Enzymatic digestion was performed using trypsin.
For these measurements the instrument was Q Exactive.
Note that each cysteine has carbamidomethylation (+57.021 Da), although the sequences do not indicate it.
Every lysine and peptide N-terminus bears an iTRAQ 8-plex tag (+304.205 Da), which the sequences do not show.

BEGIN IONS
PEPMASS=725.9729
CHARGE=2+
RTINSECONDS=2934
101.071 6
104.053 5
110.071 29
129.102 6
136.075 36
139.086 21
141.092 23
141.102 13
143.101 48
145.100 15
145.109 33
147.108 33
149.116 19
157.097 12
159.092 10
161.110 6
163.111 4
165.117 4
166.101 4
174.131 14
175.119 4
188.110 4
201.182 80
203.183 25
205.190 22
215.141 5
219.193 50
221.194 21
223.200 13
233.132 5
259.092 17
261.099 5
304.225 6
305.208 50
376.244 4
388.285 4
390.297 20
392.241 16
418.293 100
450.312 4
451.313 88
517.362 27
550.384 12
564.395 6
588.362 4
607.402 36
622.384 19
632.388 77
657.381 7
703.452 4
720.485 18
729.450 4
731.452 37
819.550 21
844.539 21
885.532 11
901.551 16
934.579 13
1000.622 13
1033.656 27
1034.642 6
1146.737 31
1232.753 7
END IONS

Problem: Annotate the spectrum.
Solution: 418.293 is b_1; 451.313 is y_1; 632.388 is b_3; 305.208 is cleaved tag; 731.452 is b_4; 607.402 is y_3; 1033.656 is y_7; 517.362 is b_2; 819.550 is y_5; 844.539 is b_5; 390.297 is a_1; 720.485 is y_4; 901.551 is b_6; 934.579 is y_6; 1000.622 is b_7; 157.097 is internal GV; 550.384 is y_2; 129.102 is internal GV-28; 703.452 is y_4-17

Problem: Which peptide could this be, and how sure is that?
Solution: IVDVLGVK [0.99]

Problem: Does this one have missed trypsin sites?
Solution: None present.

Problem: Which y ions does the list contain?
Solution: y1, y2, y3, y4, y5, y6 and y7.

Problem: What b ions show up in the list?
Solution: b1, b2, b3, b4, b5, b6 and b7.

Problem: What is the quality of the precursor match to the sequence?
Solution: Referenced to the computed m/z of 725.9763, the error is -4.7 ppm.